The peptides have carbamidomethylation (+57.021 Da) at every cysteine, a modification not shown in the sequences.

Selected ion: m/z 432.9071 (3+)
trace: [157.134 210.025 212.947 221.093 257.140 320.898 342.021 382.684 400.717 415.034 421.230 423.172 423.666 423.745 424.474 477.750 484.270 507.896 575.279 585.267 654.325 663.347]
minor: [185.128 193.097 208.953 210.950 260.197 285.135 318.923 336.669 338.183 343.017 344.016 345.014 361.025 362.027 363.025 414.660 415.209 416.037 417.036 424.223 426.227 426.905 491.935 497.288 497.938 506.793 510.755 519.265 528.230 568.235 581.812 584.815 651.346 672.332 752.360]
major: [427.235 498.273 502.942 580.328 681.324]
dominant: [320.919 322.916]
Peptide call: HFIVKPSESPR (confident)
Precursor mass error: +0.7 ppm | Matched intensity: 18% | Backbone bonds with an ion: 5 of 10 | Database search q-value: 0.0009 | Source protein: Extracellular matrix protein-binding protein emp (emp, Q99VJ2) | Residues: 184-194 | Organism: Staphylococcus aureus | Measured neutral mass: 1295.699 Da
Marked peaks: {"a2": 257.140, "b2": 285.135, "y6²⁺": 336.669, "y7²⁺": 400.717, "precursor-H2O³⁺": 426.905, "precursor-NH3³⁺": 427.235, "b4": 497.288, "y9²⁺": 506.793, "y5": 575.279, "y10²⁺": 580.328, "y6-H2O": 654.325, "y6": 672.332}

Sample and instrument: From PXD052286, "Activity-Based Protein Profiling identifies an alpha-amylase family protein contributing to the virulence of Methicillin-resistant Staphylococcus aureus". Organism of origin: Staphylococcus aureus. Sample conditions: strain: USA300 JE2; material: cells; medium: tryptic soy agar with 100 mM MgCl2; time: 24 h growth; extract: streptavidin enrichment of probe-labelled proteins. Cleaved with trypsin. Instrument and fragmentation method: LTQ Orbitrap, CID.